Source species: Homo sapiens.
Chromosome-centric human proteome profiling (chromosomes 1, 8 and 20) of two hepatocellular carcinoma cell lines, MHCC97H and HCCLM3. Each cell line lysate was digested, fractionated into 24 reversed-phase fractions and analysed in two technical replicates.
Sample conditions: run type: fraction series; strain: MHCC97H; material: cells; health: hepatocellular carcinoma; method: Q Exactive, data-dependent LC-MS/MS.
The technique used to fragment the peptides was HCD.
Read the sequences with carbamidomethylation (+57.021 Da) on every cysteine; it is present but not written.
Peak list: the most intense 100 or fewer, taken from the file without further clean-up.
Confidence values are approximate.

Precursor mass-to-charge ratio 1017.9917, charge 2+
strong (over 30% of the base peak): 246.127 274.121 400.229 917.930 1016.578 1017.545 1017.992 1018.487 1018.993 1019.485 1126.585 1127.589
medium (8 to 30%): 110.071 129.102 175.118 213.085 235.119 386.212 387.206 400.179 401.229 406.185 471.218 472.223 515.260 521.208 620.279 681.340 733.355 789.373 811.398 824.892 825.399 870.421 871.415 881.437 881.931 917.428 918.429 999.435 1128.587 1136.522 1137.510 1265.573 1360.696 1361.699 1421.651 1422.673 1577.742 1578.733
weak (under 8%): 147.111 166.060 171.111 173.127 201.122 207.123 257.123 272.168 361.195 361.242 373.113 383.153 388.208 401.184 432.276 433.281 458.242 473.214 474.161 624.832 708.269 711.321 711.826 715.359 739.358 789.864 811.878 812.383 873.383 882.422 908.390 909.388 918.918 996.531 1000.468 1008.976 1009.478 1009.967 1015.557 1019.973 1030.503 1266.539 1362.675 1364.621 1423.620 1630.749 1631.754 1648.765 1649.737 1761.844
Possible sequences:
  [Carbamyl]-MVLAGVGVEHEHLVDCAR | very strong, 99%
Modified residues: carbamylation on the N-terminus | Calculated mass: 2033.9775 Da | Precursor error: -4.3 ppm | Bond coverage: 14 of 17 | Protein match: Mitochondrial-processing peptidase subunit alpha (PMPCA, Q10713) | Location: 251-268 | Species: Homo sapiens | Neutral mass: 2033.969 Da
Fragment ions:
* 1018.487 = precursor(2+) iso1
* 1017.992 = precursor(2+)
* 1018.993 = precursor(2+) iso2
* 246.127 = a2
* 1019.485 = precursor(2+) iso3
* 274.121 = b2
* 406.185 = y3
* 1421.651 = y12
* 387.206 = b3
* 1136.522 = y9
* 870.421 = y7
* 881.437 = y16(2+)
* 175.118 = y1
* 1265.573 = y10
* 881.931 = y16(2+) iso1
* 824.892 = y15(2+)
* 515.260 = b5
* 1577.742 = y14
* 789.373 = y14(2+)
* 825.399 = y15(2+) iso1
* 110.071 = imm H
* 1578.733 = y14 iso1
* 620.279 = y5
* 733.355 = y6
* 521.208 = y4
* 1630.749 = y15-18
* 1009.478 = precursor-18(2+) iso1
* 711.826 = y12(2+) iso1
* 715.359 = y6-18
* 711.321 = y12(2+)
* 1008.976 = precursor-18(2+)
* 1648.765 = y15
* 1631.754 = y15-18 iso1
* 1761.844 = y16
* 458.242 = b4
* 388.208 = b3 iso1
* 1364.621 = y11